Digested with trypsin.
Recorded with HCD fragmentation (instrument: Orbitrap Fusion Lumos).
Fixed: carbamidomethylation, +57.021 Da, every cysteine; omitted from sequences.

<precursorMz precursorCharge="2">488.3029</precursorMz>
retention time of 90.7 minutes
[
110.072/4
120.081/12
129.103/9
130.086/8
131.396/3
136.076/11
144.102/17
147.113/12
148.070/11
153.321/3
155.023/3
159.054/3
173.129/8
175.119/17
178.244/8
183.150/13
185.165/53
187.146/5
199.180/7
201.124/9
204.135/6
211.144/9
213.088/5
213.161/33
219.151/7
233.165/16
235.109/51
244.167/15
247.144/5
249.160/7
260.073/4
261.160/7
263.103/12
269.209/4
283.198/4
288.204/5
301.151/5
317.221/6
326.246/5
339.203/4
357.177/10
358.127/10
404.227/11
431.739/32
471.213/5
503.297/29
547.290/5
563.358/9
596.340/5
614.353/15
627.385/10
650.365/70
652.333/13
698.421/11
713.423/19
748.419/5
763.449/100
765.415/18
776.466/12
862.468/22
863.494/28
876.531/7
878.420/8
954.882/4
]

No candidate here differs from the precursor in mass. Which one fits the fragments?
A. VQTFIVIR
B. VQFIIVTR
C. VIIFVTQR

Candidate C. Matched b and y ions by option: 3 for A, 2 for B and 8 for C.

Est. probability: 0.99
Peak labels:
| m/z | ion |
|---|---|
| 763.45 | y6 |
| 650.37 | y5 |
| 185.17 | a2 |
| 213.16 | b2 |
| 503.30 | y4 |
| 175.12 | y1 |
| 120.08 | imm(F) |
| 404.23 | y3 |
| 876.53 | y7 |
| 326.25 | b3 |